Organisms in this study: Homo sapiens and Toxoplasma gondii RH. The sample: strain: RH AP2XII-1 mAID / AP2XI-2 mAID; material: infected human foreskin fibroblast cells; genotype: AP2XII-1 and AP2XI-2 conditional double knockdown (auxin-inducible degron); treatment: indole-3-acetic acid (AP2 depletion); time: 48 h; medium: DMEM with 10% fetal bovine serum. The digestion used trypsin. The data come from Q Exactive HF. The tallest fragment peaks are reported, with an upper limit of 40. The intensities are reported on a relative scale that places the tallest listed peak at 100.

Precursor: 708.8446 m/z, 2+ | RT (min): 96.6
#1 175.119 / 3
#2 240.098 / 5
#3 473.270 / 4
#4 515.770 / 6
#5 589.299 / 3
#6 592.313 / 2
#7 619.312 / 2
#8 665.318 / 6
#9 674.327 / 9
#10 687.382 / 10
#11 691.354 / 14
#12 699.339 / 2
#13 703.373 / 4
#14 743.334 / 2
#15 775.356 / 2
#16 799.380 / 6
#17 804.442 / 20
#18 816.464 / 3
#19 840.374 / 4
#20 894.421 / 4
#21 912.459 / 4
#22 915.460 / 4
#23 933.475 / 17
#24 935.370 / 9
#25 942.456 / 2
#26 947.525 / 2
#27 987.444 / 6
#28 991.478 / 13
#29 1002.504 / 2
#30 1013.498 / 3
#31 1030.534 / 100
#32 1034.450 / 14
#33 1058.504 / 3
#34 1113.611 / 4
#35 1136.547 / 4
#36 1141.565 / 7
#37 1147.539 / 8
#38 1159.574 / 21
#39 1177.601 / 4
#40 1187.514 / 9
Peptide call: EQEPEIW(+31.99)NAIR, good
Theoretical neutral mass: 1415.6681 Da
Precursor mass error: +4.6 ppm
Matched intensity: 59%
Neutral mass: 1415.675 Da
Order taken from the database: E1-Q2, W7-I10
Peak identities: y1 at 175.119 | y5 at 691.354 | y6 at 804.442 | y7 at 933.475 | y8 at 1030.534 | y8++ at 515.770 | y9 at 1159.574 | y5-NH3 at 674.327 | y8-NH3 at 1013.498 | y9-H2O at 1141.565 | b2-H2O at 240.098 | internal-PEIW(+31.99)NA at 743.334